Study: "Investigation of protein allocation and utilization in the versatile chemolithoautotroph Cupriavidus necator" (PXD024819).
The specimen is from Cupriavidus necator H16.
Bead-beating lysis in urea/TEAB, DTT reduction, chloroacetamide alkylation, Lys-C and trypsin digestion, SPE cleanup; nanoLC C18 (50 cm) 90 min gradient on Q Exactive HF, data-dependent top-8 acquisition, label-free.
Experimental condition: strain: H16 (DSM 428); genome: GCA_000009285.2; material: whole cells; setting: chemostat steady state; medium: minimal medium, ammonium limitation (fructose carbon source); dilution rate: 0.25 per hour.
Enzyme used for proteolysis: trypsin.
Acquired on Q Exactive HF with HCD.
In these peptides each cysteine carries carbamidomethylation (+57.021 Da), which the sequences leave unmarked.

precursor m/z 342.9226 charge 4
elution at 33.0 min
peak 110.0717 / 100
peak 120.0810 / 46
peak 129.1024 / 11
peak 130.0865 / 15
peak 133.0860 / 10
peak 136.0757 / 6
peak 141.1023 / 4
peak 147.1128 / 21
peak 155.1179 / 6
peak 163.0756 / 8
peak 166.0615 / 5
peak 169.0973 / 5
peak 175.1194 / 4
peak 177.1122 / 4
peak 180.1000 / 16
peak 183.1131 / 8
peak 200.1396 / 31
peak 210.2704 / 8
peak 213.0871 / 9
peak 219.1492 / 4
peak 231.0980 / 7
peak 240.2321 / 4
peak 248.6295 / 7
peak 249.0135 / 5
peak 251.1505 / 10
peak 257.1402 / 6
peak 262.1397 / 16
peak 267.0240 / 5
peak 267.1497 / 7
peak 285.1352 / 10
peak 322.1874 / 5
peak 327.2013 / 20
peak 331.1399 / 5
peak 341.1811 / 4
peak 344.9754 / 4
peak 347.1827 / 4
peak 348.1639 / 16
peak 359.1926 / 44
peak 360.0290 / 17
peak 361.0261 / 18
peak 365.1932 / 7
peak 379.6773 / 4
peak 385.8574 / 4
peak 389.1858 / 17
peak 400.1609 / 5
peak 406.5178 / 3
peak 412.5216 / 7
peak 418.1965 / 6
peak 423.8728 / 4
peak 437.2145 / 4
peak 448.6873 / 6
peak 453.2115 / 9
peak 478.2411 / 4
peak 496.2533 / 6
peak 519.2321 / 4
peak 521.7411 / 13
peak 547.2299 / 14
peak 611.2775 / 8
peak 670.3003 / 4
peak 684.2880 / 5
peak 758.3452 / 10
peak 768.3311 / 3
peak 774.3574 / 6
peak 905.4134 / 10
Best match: VNLHFFDHPDK
Confidence: 99%
Close rivals: none in contention
PTMs: none | Elemental formula: C64H89N17O17 | Theoretical neutral mass: 1367.6622 Da | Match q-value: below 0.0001 | Source protein: ADP-L-glycero-D-manno-heptose-6-epimerase (hldD, Q0KDH0) | Residues: 224-234 | Observed mass: 1367.661 Da | Residues whose order the peaks leave open: none
Assigned peaks:
110.07 immonium H
120.08 immonium F
129.10 y1-H2O
130.09 y1-NH3
147.11 y1
180.10 y3²⁺
213.09 int PD
248.63 y4²⁺
251.15 int LH
257.14 int HF-CO
262.14 y2
285.14 int HF
327.20 b3
341.18 y3-H2O
348.16 y8³⁺
359.19 y3
365.19 int NLH
379.68 y6²⁺
385.86 y9³⁺
400.16 int FDH
423.87 y10³⁺
437.21 b7²⁺
453.21 y7²⁺
478.24 y4-H2O
496.25 y4
521.74 y8²⁺
547.23 int HFFD
611.28 y5
758.35 y6
905.41 y7